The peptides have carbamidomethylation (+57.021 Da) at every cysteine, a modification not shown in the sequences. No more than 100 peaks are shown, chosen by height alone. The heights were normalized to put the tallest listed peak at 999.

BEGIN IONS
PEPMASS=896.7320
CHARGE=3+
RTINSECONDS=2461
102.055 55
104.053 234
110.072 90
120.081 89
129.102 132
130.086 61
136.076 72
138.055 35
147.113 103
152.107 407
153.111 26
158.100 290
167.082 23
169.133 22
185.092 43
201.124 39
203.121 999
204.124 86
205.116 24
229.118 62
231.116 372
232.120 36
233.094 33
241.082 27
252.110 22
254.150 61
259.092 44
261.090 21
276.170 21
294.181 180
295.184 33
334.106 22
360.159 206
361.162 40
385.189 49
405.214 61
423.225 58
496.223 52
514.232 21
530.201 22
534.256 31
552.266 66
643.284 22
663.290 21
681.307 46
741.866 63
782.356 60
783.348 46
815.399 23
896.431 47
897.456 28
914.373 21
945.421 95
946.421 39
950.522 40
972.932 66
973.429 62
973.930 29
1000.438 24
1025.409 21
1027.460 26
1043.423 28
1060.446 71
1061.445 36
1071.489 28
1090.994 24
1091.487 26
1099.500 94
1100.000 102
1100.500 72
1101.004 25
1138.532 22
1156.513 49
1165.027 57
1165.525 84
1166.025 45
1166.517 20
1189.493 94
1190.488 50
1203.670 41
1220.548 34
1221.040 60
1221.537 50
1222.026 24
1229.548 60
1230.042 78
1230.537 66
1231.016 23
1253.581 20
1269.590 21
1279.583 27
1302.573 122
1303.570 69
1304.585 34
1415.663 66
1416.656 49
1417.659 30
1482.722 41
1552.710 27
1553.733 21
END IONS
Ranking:
1) MVEMGK(+68.03)YDNHLLEDYTEEEFK (99%)
Modifications: crotonylation on K6
Precursor error: -1.1 ppm
Intensity explained: 78%
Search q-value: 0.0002
From protein: Ribonucleoside-diphosphate reductase 1 subunit alpha (nrdA, P00452)
Position in protein: 109-129
Species: Escherichia coli
Explained peaks:
102.055  imm E
104.053  imm M
110.072  imm H
120.081  imm F
129.102  y(1)-H2O
130.086  y(1)-NH3
136.076  imm Y
147.113  y(1)
201.124  VE-CO internal
203.121  a(2)
204.124  a(2) isotope
229.118  VE internal
231.116  b(2)
232.120  b(2) isotope
233.094  EM-CO internal
241.082  EE-H2O internal
252.110  NH internal
254.150  GK(+68.03) internal
259.092  EE internal
261.090  EM internal
276.170  y(2)-H2O
294.181  y(2)
295.184  y(2) isotope
360.159  b(3)
361.162  b(3) isotope
385.189  MGK(+68.03) internal
405.214  y(3)-H2O
423.225  y(3)
514.232  EMGK(+68.03) internal
530.201  YDNH internal
534.256  y(4)-H2O
552.266  y(4)
643.284  y(10)-NH3++
681.307  y(5)
782.356  y(6)
945.421  y(7)
946.421  y(7) isotope
972.932  y(15)++
973.429  y(15)++ isotope
973.930  y(15)++ 2nd isotope
1043.423  y(8)-NH3
1060.446  y(8)
1061.445  y(8) isotope
1090.994  y(17)-NH3++
1091.487  y(17)-NH3++ isotope
1099.500  y(17)++
1100.000  y(17)++ isotope
1100.500  y(17)++ 2nd isotope
1101.004  y(17)++ 3rd isotope
1156.513  y(18)-NH3++
1165.027  y(18)++
1165.525  y(18)++ isotope
1166.025  y(18)++ 2nd isotope
1166.517  y(18)++ 3rd isotope
1189.493  y(9)
1190.488  y(9) isotope
1220.548  y(19)-H2O++
1221.040  y(19)-NH3++
1221.537  y(19)-NH3++ isotope
1229.548  y(19)++
1230.042  y(19)++ isotope
1230.537  y(19)++ 2nd isotope
1302.573  y(10)
1303.570  y(10) isotope
1304.585  y(10) 2nd isotope
1415.663  y(11)
1416.656  y(11) isotope
1417.659  y(11) 2nd isotope
1552.710  y(12)

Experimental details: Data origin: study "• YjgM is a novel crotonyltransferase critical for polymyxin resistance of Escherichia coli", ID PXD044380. The material is from Escherichia coli. Sample conditions: material: whole-cell protein; genotype: wild type; extract: crotonyl-lysine peptide enrichment. Proteins were cut into peptides with trypsin. The measurements used Q Exactive as the mass spectrometer and HCD for fragmentation.